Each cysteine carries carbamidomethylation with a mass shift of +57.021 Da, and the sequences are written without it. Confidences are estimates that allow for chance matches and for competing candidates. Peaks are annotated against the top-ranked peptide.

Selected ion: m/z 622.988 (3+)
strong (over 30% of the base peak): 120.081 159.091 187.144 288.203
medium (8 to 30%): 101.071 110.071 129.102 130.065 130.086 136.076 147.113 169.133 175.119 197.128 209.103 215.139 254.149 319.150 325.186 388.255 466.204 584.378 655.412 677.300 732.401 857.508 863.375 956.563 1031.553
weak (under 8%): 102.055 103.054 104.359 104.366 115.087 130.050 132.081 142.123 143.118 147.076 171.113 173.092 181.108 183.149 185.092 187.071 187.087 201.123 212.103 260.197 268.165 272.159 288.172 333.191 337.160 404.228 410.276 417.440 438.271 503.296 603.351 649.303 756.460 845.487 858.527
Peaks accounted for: imm(Q) = 101.071, imm(E) = 102.055, imm(H) = 110.071, imm(F) = 120.081, y1-18 = 129.102, y1-17 = 130.086, y1 = 147.113, imm(W) = 159.091, int PV-28 = 169.133, int TA = 173.092, a2 = 181.108, int PV = 197.128, b2 = 209.103, int PN = 212.103, int PVG = 254.149, y2 = 260.197, int APV = 268.165, b3-18 = 319.150, int APVG = 325.186, b3 = 337.160, y4 = 388.255, int PVGAL = 438.271, b4 = 466.204, y6 = 584.378, a6 = 649.303, y7 = 655.412, b6 = 677.300, y8 = 756.460, y9 = 857.508, b7 = 863.375
Match: HAQEPNWFTTAPVGALK
Probability: 0.99
Runners-up: none close
Modifications: none; Molecular formula: C86H127N23O24; From protein: Acetyl-CoA C-acyltransferase (L490_4778, A0ABR4RIR6); Location: 282-298; Species: Bordetella bronchiseptica; Precursor neutral mass: 1865.942 Da; Order taken from the database: H1-A2, P5-N6, P12-V13, G14-A15

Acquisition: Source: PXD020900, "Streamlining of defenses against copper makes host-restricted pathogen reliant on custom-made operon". Species: Bordetella bronchiseptica. The sample: material: cells; medium: Stainer-Scholte medium. The digestion used trypsin. The mass spectrometer was Q Exactive.